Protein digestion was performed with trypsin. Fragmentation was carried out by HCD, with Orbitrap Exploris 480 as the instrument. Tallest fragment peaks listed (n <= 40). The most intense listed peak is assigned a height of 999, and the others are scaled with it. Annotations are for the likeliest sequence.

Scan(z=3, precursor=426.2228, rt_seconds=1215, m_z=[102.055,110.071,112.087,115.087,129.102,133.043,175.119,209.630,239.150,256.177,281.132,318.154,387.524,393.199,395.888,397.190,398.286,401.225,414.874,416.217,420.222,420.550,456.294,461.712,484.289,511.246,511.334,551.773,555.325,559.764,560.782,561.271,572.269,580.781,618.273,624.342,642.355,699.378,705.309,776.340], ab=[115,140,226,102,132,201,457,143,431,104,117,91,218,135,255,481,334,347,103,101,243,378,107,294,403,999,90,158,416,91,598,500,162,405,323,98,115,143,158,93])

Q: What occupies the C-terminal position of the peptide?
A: It is arginine (R).

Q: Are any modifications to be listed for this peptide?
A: Yes, the peptide is modified: carbamidomethylation on C8.

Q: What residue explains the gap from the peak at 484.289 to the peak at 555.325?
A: For a gap of 71.036, the match is alanine (A), with residue mass 71.037.

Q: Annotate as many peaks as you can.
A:
y1 +R: 175.119
y3^2 +SR: 209.630
y5^2 +GC(+57.02): 318.154
y7^2 +AS: 397.190
y8^2 +E: 461.712
y9^2 +V: 511.246
y10^3 +R: 393.199
b2 +VR: 256.177
b4 +VE: 484.289
b5 +A: 555.325
b6 +S: 642.355
b7 +G: 699.378
b10^2 +C(+57.02)SR: 551.773
y3-NH3: 401.225
y4-NH3^2: 281.132
y5-NH3: 618.273
y6-NH3: 705.309
y7-NH3: 776.340
y10-NH3^2: 580.781
b2-NH3: 239.150
b6-H2O: 624.342
a4: 456.294
parent-H2O^3: 420.222
parent-NH3^3: 420.550
E immonium: 102.055
R-NH3 immonium: 112.087
C(cam) immonium: 133.043

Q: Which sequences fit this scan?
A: {"VRVEASGC(+57.02)SRR": "near certain, 99%"}